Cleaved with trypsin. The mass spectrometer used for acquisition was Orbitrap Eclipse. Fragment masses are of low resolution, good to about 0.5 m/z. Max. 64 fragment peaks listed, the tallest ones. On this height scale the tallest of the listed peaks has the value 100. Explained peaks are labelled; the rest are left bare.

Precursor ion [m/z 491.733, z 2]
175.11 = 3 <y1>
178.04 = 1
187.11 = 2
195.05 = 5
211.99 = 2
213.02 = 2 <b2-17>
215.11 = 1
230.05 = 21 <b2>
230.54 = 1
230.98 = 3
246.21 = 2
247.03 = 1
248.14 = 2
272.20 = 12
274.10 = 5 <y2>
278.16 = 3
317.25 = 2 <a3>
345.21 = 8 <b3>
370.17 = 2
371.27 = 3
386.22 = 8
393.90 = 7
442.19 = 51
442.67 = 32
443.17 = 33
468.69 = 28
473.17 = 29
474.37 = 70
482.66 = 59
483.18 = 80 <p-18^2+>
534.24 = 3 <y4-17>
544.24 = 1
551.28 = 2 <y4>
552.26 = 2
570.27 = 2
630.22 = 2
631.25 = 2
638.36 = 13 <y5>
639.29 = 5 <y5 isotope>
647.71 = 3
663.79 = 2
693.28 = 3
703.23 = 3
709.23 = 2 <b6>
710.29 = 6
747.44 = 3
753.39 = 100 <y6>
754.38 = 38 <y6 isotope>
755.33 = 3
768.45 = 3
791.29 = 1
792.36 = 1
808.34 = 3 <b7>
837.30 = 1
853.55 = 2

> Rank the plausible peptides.
TQDSNYVR, probability 98%

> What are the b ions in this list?
b2, b3, b6 and b7.